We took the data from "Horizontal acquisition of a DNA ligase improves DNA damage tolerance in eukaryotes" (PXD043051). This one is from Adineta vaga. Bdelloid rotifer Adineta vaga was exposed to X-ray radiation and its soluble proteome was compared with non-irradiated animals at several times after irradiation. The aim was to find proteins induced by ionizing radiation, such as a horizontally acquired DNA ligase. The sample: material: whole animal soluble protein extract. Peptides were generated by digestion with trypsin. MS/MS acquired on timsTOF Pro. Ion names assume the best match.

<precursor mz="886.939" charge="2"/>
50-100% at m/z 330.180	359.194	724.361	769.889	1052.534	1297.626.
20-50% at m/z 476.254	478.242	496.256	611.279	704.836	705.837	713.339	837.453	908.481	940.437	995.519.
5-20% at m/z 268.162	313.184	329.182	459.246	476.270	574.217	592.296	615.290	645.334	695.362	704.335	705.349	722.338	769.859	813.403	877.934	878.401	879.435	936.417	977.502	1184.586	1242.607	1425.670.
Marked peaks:
y(3)	359.19
y(4)	496.26
y(5)	611.28
y(6)	724.36
y(7)	837.45
y(8)	908.48
y(9)	995.52
y(10)	1052.53
y(11)^2	592.30
y(13)	1297.63
y(14)	1425.67
y(14)^2	713.34
y(15)^2	769.89
y(16)^2	813.40
b(4)	476.25
b(10)	936.42
y(4)-H2O	478.24
y(9)-H2O	977.50
y(14)-H2O^2	704.34
y(14)-NH3^2	704.84
b(3)-H2O	330.18
p-H2O^2	877.93
internal SLQ	329.18
Suggested sequence: FSLQGGMGSALLDHPDK
Assignment confidence: weak
Other contenders: FSIQGGMGSALLDHPDK (weak)
Precursor neutral mass: 1771.863 Da